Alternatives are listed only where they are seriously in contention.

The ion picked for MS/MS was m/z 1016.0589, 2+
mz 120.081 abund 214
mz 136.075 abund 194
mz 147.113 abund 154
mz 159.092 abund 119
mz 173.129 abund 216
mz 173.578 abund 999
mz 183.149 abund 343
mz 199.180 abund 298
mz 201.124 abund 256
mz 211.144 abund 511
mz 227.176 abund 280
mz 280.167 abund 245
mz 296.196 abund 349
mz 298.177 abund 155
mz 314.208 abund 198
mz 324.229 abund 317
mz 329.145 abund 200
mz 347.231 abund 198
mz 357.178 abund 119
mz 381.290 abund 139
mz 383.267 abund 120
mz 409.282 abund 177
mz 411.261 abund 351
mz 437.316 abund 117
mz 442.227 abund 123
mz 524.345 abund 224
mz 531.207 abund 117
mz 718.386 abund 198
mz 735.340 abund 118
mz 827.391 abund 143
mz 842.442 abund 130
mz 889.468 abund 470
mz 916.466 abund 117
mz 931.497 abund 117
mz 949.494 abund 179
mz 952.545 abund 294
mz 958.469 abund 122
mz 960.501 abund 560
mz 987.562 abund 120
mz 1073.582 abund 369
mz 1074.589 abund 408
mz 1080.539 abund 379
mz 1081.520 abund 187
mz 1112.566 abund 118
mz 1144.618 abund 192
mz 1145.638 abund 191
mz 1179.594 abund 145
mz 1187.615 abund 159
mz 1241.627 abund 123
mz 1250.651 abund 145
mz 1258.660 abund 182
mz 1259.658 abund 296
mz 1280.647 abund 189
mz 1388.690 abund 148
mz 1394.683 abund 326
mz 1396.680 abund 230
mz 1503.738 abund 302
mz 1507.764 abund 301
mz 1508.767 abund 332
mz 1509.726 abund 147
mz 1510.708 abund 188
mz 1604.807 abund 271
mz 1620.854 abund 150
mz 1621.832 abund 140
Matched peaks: 411.261 b4 | 1508.767 y14 iso1 | 1394.683 y13 | 324.229 internal PII | 1507.764 y14 | 201.124 b2 | 280.167 b3-H2O | 524.345 b5 | 173.129 a2 | 1280.647 y12 | 949.494 y9 | 298.177 b3 | 147.113 y1 | 1620.854 y15 | 1179.594 y11 | 383.267 a4 | 437.316 internal PIIL
Ranking: {"ISPIILNTVMTIMAAMSPK": 0.99}
Formula: C90H159N21O25S3; Calculated monoisotopic mass: 2030.0978 Da; Precursor error: +2.7 ppm; Backbone bonds with an ion: 9 of 18; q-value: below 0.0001; Source protein: Intermembrane lipid transfer protein VPS13C (Vps13c, Q8BX70); Residues: 2199-2217; Taxon: Mus musculus
Looks chimeric with: LISLTDENALAGNEELTVK (2+), giving 227.176 b2 | 314.208 b3 | 347.231 y3 | 889.468 y8 | 960.501 y9 | 1073.582 y10 | 1144.618 y11 | 1258.660 y12

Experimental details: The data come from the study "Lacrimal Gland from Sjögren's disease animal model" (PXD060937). The origin of the sample is Mus musculus. Conditions of this sample: material: lacrimal gland; strain: BALB/c; health: healthy control; time: 38 weeks of age; extract: urea lysate, S-Trap tryptic digest. Digestion of the proteins employed trypsin. The measurements used Orbitrap Fusion ETD as the mass spectrometer and HCD for fragmentation.